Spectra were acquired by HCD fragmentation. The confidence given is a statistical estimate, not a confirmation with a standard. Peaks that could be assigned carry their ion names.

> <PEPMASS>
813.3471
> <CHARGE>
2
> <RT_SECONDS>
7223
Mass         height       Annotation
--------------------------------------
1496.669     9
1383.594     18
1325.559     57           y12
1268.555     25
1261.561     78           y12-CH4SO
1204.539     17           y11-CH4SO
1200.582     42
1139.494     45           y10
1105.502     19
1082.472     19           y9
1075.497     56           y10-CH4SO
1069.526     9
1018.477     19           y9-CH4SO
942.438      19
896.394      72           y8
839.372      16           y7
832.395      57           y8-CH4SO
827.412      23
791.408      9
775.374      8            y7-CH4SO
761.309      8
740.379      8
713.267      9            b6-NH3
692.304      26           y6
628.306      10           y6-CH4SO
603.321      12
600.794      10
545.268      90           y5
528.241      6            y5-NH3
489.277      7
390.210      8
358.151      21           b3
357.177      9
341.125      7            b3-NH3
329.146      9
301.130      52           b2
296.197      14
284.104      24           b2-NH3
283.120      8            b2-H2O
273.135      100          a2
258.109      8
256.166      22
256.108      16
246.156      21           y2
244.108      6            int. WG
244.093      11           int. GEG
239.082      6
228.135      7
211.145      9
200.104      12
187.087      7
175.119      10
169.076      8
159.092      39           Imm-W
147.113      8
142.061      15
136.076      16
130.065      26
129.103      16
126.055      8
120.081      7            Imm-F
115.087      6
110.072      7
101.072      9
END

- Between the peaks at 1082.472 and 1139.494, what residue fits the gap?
  Spacing 57.022 -> glycine (G), residue mass 57.021.

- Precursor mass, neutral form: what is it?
  By the relation M = (m/z − 1.00728) × 2, M is 1624.680 Da.

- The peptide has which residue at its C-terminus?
  A (alanine).

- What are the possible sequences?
  NWGEGWGFM[Oxidation]PSDRA, 0.99

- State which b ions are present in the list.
  b2 and b3.

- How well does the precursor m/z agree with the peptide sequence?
  The expected m/z is 813.3437, making the error +4.2 ppm.

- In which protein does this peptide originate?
  Alpha-amylase 1A (AMY1A, P0DUB6), residues 294 to 307; it is shared, with other genes numbering 3.